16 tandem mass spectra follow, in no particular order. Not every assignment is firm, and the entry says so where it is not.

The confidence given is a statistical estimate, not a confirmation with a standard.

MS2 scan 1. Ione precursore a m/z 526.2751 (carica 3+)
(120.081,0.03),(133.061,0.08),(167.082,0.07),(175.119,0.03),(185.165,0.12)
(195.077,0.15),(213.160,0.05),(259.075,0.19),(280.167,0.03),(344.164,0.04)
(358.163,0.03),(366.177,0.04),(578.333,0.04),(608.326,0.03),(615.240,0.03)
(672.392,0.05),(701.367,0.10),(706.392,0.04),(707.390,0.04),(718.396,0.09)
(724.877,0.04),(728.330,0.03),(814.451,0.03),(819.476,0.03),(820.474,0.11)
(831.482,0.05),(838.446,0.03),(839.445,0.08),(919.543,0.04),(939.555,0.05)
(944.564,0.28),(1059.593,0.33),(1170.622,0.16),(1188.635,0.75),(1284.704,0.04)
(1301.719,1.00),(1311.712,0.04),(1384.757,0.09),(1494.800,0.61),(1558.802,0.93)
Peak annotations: 175.119 = y1 | 259.075 = b2-NH3 | 358.163 = int(IED) | 615.240 = b5-H2O | 701.367 = y6-NH3 | 718.396 = y6 | 724.877 = y12²⁺ | 728.330 = b6-H2O | 814.451 = y7-NH3 | 831.482 = y7 | 944.564 = y8 | 1059.593 = y9 | 1170.622 = y10-H2O | 1188.635 = y10 | 1301.719 = y11 | 1384.757 = y12-CH4SO
Best hit: QM[+15.9949]IEDLISSVNRR
Chance of being right: 99%
Could also be: -
Intensity explained: 54%
Bond coverage: 8 of 12
Neutral mass: 1575.803 Da

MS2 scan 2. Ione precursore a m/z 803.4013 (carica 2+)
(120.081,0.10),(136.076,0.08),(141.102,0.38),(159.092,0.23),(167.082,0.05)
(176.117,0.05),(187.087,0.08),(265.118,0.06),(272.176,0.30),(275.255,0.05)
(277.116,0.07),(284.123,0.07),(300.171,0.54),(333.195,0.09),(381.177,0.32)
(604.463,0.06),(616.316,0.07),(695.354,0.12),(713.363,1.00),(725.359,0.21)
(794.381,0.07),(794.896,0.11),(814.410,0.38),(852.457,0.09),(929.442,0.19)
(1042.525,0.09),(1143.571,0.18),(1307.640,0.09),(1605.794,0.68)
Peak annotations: 136.076 = imm Y | 159.092 = imm W | 265.118 = int(YT) | 272.176 = a2 | 284.123 = int(PAD) | 300.171 = b2 | 333.195 = y2 | 381.177 = int(PPAD) | 616.316 = y5 | 695.354 = y6-H2O | 713.363 = y6 | 794.896 = prec-NH3²⁺ | 814.410 = y7 | 929.442 = y8 | 1042.525 = y9 | 1143.571 = y10 | 1605.794 = prec
Best hit: LWYTLDTPPADWK
Chance of being right: 99%
Could also be: -
Intensity explained: 78%
Bond coverage: 8 of 12
Neutral mass: 1604.788 Da

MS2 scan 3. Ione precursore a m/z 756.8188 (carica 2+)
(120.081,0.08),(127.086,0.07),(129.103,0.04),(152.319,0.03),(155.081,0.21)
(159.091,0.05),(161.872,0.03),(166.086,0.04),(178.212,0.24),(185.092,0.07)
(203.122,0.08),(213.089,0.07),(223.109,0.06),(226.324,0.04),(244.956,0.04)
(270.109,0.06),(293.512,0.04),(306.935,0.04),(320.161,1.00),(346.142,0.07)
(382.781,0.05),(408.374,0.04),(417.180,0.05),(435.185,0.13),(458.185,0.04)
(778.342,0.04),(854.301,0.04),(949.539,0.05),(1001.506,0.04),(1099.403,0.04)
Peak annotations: 120.081 = imm F | 127.086 = int(PG-CO) | 155.081 = int(PG) | 159.091 = imm W | 166.086 = y1 | 185.092 = int(DP-CO) | 203.122 = a2 | 213.089 = int(DP) | 223.109 = y2 | 270.109 = int(DPG) | 320.161 = y3 | 346.142 = b3 | 417.180 = b4 | 435.185 = y4
Best hit: MVDASDTTAWDPGF
Chance of being right: 90%
Could also be: -
Intensity explained: 71%
Bond coverage: 6 of 13
Neutral mass: 1511.623 Da

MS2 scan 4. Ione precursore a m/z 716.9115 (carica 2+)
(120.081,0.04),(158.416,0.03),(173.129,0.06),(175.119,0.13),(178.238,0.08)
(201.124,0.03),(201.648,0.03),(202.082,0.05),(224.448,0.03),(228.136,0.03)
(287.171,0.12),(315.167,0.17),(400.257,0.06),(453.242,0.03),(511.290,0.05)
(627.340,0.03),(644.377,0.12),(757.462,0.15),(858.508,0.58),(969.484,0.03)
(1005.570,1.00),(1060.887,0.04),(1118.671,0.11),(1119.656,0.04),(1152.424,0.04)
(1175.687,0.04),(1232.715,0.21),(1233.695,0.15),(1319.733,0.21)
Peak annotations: 120.081 = imm F | 173.129 = a2 | 175.119 = y1 | 201.124 = b2 | 202.082 = int(SGG) | 228.136 = int(GGL) | 287.171 = a4 | 315.167 = b4 | 627.340 = y5-NH3 | 644.377 = y5 | 757.462 = y6 | 858.508 = y7 | 1005.570 = y8 | 1118.671 = y9 | 1175.687 = y10 | 1232.715 = y11 | 1319.733 = y12
Best hit: LSGGLFTLQLIDR
Chance of being right: 99%
Could also be: -
Intensity explained: 83%
Bond coverage: 9 of 12
Neutral mass: 1431.808 Da

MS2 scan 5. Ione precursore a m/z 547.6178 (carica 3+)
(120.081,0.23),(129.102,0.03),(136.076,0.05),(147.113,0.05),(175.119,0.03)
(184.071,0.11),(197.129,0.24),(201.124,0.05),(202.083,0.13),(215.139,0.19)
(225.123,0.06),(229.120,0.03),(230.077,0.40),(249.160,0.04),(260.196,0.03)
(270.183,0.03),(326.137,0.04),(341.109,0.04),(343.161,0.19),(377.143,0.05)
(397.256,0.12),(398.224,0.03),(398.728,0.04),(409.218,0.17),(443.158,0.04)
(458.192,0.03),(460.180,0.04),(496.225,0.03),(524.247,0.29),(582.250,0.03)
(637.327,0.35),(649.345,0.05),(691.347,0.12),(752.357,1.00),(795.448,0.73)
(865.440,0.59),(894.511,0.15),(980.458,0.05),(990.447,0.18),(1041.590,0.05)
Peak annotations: 120.081 = imm F | 129.102 = y1-H2O | 147.113 = y1 | 215.139 = a2 | 225.123 = b2-H2O | 260.196 = y2 | 377.143 = int(NDF) | 397.256 = y3 | 398.224 = y7²⁺ | 582.250 = b5-H2O | 691.347 = y12-NH3²⁺ | 795.448 = y7 | 894.511 = y8 | 1041.590 = y9
Best hit: ELQNDFVGNNIHIK
Chance of being right: 90%
Could also be: -
Intensity explained: 31%
Bond coverage: 6 of 13
Neutral mass: 1639.832 Da

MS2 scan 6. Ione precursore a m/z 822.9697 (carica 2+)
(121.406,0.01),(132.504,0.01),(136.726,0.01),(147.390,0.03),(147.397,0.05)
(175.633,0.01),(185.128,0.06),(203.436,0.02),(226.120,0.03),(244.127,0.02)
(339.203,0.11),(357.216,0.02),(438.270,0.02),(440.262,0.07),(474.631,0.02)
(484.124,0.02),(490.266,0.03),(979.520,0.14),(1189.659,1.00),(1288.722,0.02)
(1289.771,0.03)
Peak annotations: 185.128 = b2 | 339.203 = b4-H2O | 357.216 = b4 | 438.270 = b5-H2O | 440.262 = y4 | 490.266 = y9²⁺ | 979.520 = y9 | 1189.659 = y11 | 1288.722 = y12
Best hit: LAATVPLPEALEPAPR
Chance of being right: 90%
Could also be: -
Intensity explained: 85%
Bond coverage: 5 of 15
Neutral mass: 1643.925 Da

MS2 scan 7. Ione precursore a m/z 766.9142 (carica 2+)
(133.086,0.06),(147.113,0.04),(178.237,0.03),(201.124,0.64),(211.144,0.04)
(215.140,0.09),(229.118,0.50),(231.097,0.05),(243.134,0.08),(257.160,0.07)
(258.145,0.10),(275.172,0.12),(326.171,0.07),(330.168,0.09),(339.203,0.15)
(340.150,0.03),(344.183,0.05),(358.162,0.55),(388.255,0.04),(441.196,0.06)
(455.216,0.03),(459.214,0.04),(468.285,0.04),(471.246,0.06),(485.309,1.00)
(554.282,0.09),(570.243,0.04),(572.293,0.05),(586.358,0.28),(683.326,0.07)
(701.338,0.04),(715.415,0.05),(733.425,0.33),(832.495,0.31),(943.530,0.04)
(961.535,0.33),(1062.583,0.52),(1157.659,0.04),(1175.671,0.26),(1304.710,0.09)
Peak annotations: 147.113 = y1 | 201.124 = a2 | 211.144 = int(PL) | 215.140 = int(LT) | 229.118 = b2 | 231.097 = int(TE) | 243.134 = int(LE) | 257.160 = y2-H2O | 258.145 = y2-NH3 | 275.172 = y2 | 326.171 = int(ELT-H2O) | 330.168 = a3 | 339.203 = int(PLQ) | 340.150 = b3-H2O | 344.183 = int(ELT) | 358.162 = b3 | 388.255 = y3 | 468.285 = y4-NH3 | 471.246 = b4 | 485.309 = y4 | 554.282 = b5-H2O | 572.293 = b5 | 586.358 = y5 | 683.326 = b6-H2O | 701.338 = b6 | 715.415 = y6-H2O | 733.425 = y6 | 832.495 = y7 | 943.530 = y8-H2O | 961.535 = y8 | 1062.583 = y9 | 1157.659 = y10-H2O | 1175.671 = y10 | 1304.710 = y11
Best hit: DLELTEVFTPLQK
Chance of being right: 99%
Could also be: -
Intensity explained: 96%
Bond coverage: 11 of 12
Neutral mass: 1531.814 Da

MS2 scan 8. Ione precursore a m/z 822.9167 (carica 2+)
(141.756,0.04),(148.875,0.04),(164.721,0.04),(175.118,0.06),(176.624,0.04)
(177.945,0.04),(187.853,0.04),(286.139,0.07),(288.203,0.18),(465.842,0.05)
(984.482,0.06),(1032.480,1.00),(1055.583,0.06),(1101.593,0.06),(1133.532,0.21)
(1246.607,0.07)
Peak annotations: 175.118 = y1 | 286.139 = int(GVE) | 288.203 = y2 | 1032.480 = y9 | 1133.532 = y10 | 1246.607 = y11
Best hit: IGVELTPNATMDDLR
Chance of being right: 90%
Could also be: -
Intensity explained: 77%
Bond coverage: 5 of 14
Neutral mass: 1643.819 Da

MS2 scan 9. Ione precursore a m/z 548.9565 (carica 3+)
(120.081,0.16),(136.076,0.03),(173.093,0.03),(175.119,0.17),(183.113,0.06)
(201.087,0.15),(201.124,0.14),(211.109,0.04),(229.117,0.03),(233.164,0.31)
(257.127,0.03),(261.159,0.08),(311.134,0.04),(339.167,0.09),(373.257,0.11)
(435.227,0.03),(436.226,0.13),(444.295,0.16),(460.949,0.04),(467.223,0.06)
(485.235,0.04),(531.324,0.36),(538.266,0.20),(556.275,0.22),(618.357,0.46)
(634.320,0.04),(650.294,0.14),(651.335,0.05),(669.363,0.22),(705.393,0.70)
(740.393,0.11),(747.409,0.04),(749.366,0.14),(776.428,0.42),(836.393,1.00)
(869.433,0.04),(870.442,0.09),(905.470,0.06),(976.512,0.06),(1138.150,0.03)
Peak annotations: 173.093 = int(AE-CO) | 175.119 = y1 | 201.087 = int(AE) | 201.124 = a2 | 211.109 = b2-H2O | 229.117 = b2 | 257.127 = int(QQ) | 339.167 = b3-H2O | 373.257 = y3 | 444.295 = y4 | 467.223 = b4-H2O | 485.235 = b4 | 531.324 = y5 | 538.266 = b5-H2O | 556.275 = b5 | 618.357 = y6 | 651.335 = b6-H2O | 669.363 = b6 | 705.393 = y7 | 740.393 = b7 | 776.428 = y8 | 869.433 = b8 | 905.470 = y9 | 976.512 = y10
Best hit: EVQQALAEASSSAVVR
Chance of being right: 99%
Could also be: -
Intensity explained: 63%
Bond coverage: 12 of 15
Neutral mass: 1643.848 Da

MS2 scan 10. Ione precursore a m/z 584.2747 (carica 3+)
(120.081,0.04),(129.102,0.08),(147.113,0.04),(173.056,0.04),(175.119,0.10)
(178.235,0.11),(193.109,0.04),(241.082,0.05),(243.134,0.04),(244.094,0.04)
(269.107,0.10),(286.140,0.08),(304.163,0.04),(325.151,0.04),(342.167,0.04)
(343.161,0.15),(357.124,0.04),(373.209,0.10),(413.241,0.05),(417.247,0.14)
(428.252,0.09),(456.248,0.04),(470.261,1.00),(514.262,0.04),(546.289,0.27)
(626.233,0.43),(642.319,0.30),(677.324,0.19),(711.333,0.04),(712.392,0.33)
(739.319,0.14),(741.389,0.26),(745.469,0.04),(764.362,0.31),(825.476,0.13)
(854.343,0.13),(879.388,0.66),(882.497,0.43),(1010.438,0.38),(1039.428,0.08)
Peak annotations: 175.119 = y1 | 243.134 = int(EL) | 286.140 = b6²⁺ | 304.163 = y2 | 417.247 = y3 | 514.262 = b5 | 546.289 = y4 | 642.319 = b7 | 677.324 = y5 | 741.389 = b8 | 764.362 = y6 | 879.388 = y7 | 1010.438 = y8
Best hit: GKDNVGAVMDSMELER
Chance of being right: 99%
Could also be: -
Intensity explained: 42%
Bond coverage: 11 of 15
Neutral mass: 1749.802 Da

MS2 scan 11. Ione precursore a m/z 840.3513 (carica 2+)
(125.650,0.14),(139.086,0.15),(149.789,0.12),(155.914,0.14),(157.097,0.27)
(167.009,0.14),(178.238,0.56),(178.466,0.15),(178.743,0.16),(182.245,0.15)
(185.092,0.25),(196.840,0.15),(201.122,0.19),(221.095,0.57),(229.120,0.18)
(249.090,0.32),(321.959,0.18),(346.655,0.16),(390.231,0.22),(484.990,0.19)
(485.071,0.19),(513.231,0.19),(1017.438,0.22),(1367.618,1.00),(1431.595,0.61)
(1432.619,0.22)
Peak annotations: 185.092 = b2-CH4SO | 221.095 = a2 | 249.090 = b2 | 390.231 = y4 | 1017.438 = y9 | 1367.618 = y13-CH4SO | 1431.595 = y13
Best hit: M[+15.9949]TPSTEMM[+15.9949]FSDGSVK
Chance of being right: 35%
Could also be: M[+15.9949]TPSTEM[+15.9949]MFSDGSVK, 25%; anything else, 40%
The fragments leave the site open.
Neutral mass: 1678.688 Da

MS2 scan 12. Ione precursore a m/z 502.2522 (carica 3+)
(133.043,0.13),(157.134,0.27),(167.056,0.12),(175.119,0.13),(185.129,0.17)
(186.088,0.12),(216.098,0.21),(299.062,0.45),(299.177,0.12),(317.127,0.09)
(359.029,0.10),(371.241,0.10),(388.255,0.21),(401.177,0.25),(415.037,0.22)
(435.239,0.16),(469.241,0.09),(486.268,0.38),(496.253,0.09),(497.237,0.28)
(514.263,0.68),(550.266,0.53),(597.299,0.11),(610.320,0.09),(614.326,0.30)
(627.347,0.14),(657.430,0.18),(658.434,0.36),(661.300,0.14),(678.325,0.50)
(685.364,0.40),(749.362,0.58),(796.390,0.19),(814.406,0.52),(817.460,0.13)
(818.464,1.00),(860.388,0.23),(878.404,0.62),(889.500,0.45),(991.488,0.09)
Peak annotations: 175.119 = y1 | 186.088 = int(AN) | 216.098 = b2 | 371.241 = y3-CH4SO | 401.177 = b4 | 435.239 = y3 | 486.268 = a5 | 496.253 = y8²⁺ | 497.237 = b5-NH3 | 514.263 = b5 | 550.266 = y4 | 610.320 = b6-NH3 | 614.326 = y5-CH4SO | 627.347 = b6 | 661.300 = y5-NH3 | 678.325 = y5 | 685.364 = y6-CH4SO | 749.362 = y6 | 814.406 = y7-CH4SO | 860.388 = y7-H2O | 878.404 = y7 | 991.488 = y8
Best hit: SQANLLEAQDM[+15.9949]IR
Chance of being right: 99%
Could also be: -
Intensity explained: 60%
Bond coverage: 9 of 12
Neutral mass: 1503.735 Da

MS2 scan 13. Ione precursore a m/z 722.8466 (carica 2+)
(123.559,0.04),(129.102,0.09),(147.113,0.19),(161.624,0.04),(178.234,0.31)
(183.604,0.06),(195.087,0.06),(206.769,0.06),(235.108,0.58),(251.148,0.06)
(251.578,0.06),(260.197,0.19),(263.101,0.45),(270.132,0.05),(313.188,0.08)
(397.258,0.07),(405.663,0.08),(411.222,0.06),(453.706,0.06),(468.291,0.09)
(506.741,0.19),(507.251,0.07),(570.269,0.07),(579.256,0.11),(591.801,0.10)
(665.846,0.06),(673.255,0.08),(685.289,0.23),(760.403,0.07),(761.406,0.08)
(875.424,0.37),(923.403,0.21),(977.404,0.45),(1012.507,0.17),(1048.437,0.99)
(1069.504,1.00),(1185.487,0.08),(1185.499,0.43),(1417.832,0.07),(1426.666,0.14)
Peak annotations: 129.102 = y1-H2O | 147.113 = y1 | 195.087 = int(GH) | 235.108 = a2 | 251.148 = int(HI) | 260.197 = y2 | 263.101 = b2 | 397.258 = y3 | 468.291 = y4 | 506.741 = y8²⁺ | 570.269 = b5 | 591.801 = y10²⁺ | 685.289 = b6 | 760.403 = y6 | 875.424 = y7 | 977.404 = b8 | 1048.437 = b9 | 1069.504 = y9 | 1185.499 = b10
Best hit: DFLGHDYEAHIK
Chance of being right: 99%
Could also be: -
Intensity explained: 74%
Bond coverage: 9 of 11
Neutral mass: 1443.679 Da

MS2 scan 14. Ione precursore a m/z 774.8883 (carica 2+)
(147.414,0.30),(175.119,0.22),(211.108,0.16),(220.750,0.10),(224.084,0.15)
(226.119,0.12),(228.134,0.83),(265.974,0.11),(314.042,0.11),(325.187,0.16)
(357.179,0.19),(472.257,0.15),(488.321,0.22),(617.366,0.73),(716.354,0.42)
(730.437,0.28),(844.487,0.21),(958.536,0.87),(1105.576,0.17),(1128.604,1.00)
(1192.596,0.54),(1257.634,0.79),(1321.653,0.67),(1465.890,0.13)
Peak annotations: 175.119 = y1 | 211.108 = b2-NH3 | 228.134 = b2 | 357.179 = b3 | 488.321 = y4 | 617.366 = y5 | 716.354 = y12-H2O²⁺ | 730.437 = y6 | 844.487 = y7 | 958.536 = y8 | 1105.576 = y9 | 1128.604 = y10-CH4SO | 1192.596 = y10 | 1321.653 = y11
Best hit: VQESM[+15.9949]NNIETVIR
Chance of being right: 99%
Could also be: -
Intensity explained: 76%
Bond coverage: 9 of 12
Neutral mass: 1547.762 Da

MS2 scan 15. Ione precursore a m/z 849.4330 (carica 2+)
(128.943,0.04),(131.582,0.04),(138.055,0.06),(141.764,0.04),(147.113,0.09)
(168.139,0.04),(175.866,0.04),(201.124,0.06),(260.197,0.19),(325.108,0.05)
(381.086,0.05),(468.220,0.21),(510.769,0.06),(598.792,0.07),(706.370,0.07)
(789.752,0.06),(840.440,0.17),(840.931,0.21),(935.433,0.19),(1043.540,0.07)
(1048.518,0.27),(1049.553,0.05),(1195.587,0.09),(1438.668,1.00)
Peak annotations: 147.113 = y1 | 260.197 = y2 | 468.220 = b8²⁺ | 706.370 = b6 | 935.433 = b8 | 1048.518 = b9 | 1195.587 = b10 | 1438.668 = b12
Best hit: SREPVHNDLFQDIK
Chance of being right: 90%
Could also be: -
Intensity explained: 65%
Bond coverage: 6 of 13
Neutral mass: 1696.851 Da

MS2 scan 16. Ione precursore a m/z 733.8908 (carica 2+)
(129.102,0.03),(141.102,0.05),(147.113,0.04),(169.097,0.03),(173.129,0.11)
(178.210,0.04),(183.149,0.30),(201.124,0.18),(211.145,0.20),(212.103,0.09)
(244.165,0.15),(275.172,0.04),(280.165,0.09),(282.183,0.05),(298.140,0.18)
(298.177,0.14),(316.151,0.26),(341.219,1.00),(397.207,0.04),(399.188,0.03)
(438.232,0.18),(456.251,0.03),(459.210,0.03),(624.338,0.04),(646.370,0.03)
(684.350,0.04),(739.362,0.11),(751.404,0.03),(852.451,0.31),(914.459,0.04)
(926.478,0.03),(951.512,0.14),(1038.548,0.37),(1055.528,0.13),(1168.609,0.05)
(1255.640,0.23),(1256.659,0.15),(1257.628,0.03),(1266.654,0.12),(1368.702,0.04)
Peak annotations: 129.102 = y1-H2O | 147.113 = y1 | 173.129 = a2 | 201.124 = b2 | 275.172 = y2 | 298.140 = b3-H2O | 316.151 = b3 | 438.232 = y3 | 624.338 = y5 | 684.350 = y12²⁺ | 739.362 = y6 | 852.451 = y7 | 951.512 = y8 | 1038.548 = y9 | 1266.654 = y11
Best hit: VTDLSVLDSVYQK
Chance of being right: 99%
Could also be: -
Intensity explained: 41%
Bond coverage: 11 of 12
Neutral mass: 1465.767 Da

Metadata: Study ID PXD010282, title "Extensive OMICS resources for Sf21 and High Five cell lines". Organisms in this study: Spodoptera frugiperda and Trichoplusia ni. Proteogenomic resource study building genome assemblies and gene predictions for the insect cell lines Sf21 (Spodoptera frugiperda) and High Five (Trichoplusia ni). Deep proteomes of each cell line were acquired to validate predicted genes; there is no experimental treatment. Digestion of the proteins employed trypsin. Note that fragments of known charge are reported as if singly charged.